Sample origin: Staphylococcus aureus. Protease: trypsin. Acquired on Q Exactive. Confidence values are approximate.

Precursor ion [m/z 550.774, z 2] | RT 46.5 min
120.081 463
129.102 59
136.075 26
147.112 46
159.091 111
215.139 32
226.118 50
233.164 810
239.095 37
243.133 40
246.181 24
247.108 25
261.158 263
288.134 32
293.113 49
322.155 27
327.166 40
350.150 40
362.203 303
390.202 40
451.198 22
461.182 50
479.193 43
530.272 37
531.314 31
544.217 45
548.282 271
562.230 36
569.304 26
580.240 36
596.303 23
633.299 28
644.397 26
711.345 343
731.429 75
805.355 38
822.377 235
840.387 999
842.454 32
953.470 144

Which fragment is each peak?
147.112 is y1 +K, 362.203 is y3 +TN, 548.282 is y4 +W, 711.345 is y5 +Y, 953.470 is y7 +IE, 261.158 is b2 +FI, 390.202 is b3 +E, 840.387 is b6 +YWT, 129.102 is y1-H2O, 530.272 is y4-H2O, 822.377 is b6-H2O, 233.164 is a2, 215.139 is int. IE-CO, 243.133 is int. IE, 288.134 is int. WT, 293.113 is int. EY, 322.155 is int. YW-CO, 350.150 is int. YW, 451.198 is int. YWT, 461.182 is int. EYW-H2O, 479.193 is int. EYW, 580.240 is int. EYWT, 120.081 is immonium F, 136.075 is immonium Y, 159.091 is immonium W

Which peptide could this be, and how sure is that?
FIEYWTNK, confident, 99%

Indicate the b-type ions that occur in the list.
b2, b3 and b6.

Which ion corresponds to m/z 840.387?
The identity of the m/z 840.387 peak is b6: the first 6 residues (FIEYWT), charge 1+.

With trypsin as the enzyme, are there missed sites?
Missed sites: 0.

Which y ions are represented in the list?
y1, y3, y4, y5 and y7.